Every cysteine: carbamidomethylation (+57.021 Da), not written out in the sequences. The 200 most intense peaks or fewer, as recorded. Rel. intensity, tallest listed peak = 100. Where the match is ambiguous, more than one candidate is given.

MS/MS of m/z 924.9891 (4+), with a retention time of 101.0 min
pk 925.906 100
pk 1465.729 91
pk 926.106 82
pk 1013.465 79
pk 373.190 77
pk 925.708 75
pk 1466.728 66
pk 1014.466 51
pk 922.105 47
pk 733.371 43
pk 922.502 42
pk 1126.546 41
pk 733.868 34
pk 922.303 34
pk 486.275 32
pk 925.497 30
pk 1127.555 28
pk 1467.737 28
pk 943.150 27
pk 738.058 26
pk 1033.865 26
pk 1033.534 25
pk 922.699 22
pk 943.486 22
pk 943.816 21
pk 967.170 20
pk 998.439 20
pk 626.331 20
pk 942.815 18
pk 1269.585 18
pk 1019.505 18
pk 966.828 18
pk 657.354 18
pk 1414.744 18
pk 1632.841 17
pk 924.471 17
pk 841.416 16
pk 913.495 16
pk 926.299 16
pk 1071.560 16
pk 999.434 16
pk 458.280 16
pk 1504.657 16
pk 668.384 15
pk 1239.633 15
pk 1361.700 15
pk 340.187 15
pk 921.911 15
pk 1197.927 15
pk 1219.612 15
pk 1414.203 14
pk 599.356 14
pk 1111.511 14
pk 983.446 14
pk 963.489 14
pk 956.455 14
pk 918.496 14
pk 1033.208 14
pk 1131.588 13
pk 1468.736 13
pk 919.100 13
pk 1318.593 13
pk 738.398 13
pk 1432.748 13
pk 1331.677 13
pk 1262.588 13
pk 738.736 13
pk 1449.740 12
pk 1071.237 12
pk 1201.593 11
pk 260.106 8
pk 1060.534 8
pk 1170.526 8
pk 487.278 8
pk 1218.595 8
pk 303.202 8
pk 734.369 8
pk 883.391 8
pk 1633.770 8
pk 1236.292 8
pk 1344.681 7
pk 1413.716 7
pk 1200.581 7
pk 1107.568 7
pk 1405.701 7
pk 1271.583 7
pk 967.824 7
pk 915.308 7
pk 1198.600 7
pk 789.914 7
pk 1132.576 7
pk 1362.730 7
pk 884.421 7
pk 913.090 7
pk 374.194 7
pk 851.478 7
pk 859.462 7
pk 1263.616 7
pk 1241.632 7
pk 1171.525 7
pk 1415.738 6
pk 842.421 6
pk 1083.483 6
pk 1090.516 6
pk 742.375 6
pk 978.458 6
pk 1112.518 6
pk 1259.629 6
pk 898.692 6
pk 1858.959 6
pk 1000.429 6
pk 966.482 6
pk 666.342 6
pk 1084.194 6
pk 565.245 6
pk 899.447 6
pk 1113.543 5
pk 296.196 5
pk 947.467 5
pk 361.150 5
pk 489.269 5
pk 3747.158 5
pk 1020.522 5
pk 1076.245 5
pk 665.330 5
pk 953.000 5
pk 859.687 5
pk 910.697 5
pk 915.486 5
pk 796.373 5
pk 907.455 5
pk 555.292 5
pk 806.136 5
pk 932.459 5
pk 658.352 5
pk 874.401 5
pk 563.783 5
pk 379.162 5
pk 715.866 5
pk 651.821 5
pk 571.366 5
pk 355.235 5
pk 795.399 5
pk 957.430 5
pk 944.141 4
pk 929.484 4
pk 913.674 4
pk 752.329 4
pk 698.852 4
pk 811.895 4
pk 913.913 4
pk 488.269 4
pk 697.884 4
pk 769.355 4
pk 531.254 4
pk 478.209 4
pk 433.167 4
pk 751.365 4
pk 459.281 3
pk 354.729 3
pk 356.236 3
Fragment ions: y_3 +VGK (303.202) | y_5 +AD (489.269) | y_6 +H (626.331) | y_8 +SQ (841.416) | y_9 +D (956.455) | y_10 +G (1013.465) | y_11 +L (1126.546) | y_11^2 (563.783) | y_12 +I (1239.633) | y_14 +PE (1465.729) | y_14^2 (733.371) | y_15^2 +L (789.914) | y_26^2 (1413.716) | y_26^3 (942.815) | y_27^3 +A (966.482) | y_29^3 +SI (1033.208) | b_3 +IMQ (373.190) | b_4 +L (486.275) | b_5 +I (599.356) | b_6-18 (668.384) | a_4 (458.280) | a_5 (571.366) | internal-LPE (340.187) | internal-QLI (355.235) | b_3 isotope (374.194) | a_4 isotope (459.281) | b_4 isotope (487.278) | y_14^2 isotope (733.868) | y_14^2 2nd isotope (734.369) | y_8 isotope (842.421) | y_26^3 isotope (943.150) | y_26^3 2nd isotope (943.486) | y_26^3 3rd isotope (943.816) | y_10 isotope (1014.466) | y_29^3 isotope (1033.534) | y_29^3 2nd isotope (1033.865) | y_11 isotope (1127.555) | y_14 isotope (1466.728) | y_14 2nd isotope (1467.737) | y_14 3rd isotope (1468.736)
Ranking:
1. IMQLISIAPENLQHDIITSLPEILGDSQHADVGK as its M+1 isotope | 75%
2. IMQLISIAPEN(deam)LQHDIITSLPEILGDSQHADVGK | 10%
Source protein: Fanconi anemia group D2 protein (FANCD2, Q9BXW9)
Protein positions: 196-229
Organism: Homo sapiens

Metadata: The sample under study is from Homo sapiens. Protease for the digest: trypsin. Spectra were acquired by HCD fragmentation.